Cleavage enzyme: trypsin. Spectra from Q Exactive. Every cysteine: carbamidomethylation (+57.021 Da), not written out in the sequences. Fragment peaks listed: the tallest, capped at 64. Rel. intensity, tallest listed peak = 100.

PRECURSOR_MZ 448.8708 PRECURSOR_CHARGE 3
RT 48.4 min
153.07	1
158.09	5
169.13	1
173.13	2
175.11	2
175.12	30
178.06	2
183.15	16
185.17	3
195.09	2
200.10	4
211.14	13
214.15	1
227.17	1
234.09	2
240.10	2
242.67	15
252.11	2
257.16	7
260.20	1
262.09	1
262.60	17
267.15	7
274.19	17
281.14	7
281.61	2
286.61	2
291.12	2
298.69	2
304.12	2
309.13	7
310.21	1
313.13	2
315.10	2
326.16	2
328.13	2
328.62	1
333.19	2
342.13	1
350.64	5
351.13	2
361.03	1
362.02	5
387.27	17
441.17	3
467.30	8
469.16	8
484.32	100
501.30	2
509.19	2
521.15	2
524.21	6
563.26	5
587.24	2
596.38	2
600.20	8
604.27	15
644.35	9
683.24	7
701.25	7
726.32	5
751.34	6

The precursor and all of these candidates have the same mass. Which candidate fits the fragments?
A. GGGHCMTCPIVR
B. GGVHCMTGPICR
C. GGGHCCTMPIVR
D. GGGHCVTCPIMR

A, GGGHCMTCPIVR.

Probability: 0.99
Assignments: 175.12: y1+ | 274.19: y2+ | 387.27: y3+ | 484.32: y4+ | 242.67: y4++ | 644.35: y5+ | 309.13: b4+ | 469.16: b5+ | 600.20: b6+ | 701.25: b7+ | 351.13: b7++ | 158.09: y1-NH3+ | 257.16: y2-NH3+ | 467.30: y4-NH3+ | 291.12: b4-H2O+ | 683.24: b7-H2O+ | 342.13: b7-H2O++ | 281.14: a4+ | 441.17: a5+ | 183.15: internal-PI-CO | 195.09: internal-GH | 211.14: internal-PI | 234.09: internal-TC-CO | 252.11: internal-GGH | 262.09: internal-TC | 310.21: internal-PIV